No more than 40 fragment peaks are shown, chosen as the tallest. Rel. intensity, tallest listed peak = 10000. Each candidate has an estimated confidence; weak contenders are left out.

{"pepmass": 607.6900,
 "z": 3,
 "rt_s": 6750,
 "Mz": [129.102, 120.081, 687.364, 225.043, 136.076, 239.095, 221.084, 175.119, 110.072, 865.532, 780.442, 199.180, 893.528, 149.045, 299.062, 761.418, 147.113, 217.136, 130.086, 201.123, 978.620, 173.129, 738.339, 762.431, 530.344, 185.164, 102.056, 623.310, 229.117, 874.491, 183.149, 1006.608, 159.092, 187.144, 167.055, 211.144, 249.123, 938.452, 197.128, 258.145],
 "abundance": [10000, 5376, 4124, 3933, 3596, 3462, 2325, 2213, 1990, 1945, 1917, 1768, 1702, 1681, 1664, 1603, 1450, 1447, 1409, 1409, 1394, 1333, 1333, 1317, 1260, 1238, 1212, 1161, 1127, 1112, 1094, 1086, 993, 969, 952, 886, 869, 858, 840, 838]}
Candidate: RIIFYSLIKPSINEK [0.90]
PTMs: none
Calculated monoisotopic mass: 1820.0560 Da
Precursor mass error: -4.3 ppm
Explained intensity: 50%
Backbone bonds with an ion: 6 of 14
Source protein: ATP-dependent RNA helicase SUPV3L1, mitochondrial (SUPV3L1, Q8IYB8)
Location: 437-451
Species: Homo sapiens
Neutral mass: 1820.048 Da
Residues whose order the peaks leave open: R1-F4, Y5-S6, P10-E14
Peak identities: 102.06 Imm-E, 120.08 Imm-F, 129.10 y1-H2O, 130.09 y1-NH3, 136.08 Imm-Y, 147.11 y1, 258.15 y2-H2O, 530.34 b4, 687.36 y6, 762.43 b6-H2O, 780.44 b6, 865.53 a7, 893.53 b7, 978.62 a8, 1006.61 b8

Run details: Sample source (organism): Homo sapiens. Sample details: material: fibroblast cells; treatment: interleukin 1-beta; extract: nuclear protein fraction; method: data-dependent LC-MS/MS, Q Exactive, label-free. Digest: trypsin. How were the ions fragmented? By HCD.